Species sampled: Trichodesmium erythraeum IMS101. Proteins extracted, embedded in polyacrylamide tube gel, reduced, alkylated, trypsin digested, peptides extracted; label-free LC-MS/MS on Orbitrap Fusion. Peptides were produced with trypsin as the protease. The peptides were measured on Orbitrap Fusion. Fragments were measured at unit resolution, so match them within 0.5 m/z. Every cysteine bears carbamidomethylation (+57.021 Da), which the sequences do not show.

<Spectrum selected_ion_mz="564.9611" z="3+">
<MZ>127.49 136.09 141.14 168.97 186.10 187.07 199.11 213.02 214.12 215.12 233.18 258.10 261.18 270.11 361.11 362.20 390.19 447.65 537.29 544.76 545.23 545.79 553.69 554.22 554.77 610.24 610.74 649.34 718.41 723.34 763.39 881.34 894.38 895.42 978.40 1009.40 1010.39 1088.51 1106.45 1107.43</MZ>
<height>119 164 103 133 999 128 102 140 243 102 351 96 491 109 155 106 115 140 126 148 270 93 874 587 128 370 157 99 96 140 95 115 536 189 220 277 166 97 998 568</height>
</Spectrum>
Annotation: 390.19 -> y3, 537.29 -> y4, 723.34 -> y6, 894.38 -> y8, 447.65 -> y8++, 1009.40 -> y9, 1106.45 -> y10, 553.69 -> y10++, 610.24 -> y11++, 214.12 -> b2, 361.11 -> b3, 649.34 -> y5-NH3, 544.76 -> y10-H2O++, 186.10 -> a2, 895.42 -> y8 M+1, 1010.39 -> y9 M+1, 1107.43 -> y10 M+1
Putative IDs:
1. NVFLLPDGNGEFSRK: 99%
Modified residues: none
Bonds covered: 9 of 14
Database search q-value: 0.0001
Protein: Glutathione-dependent peroxiredoxin (Tery_0162, Q11A18)
Precursor neutral mass: 1691.861 Da
Order not shown by the fragments: N1-V2, G8-N9, G10-E11, S13-K15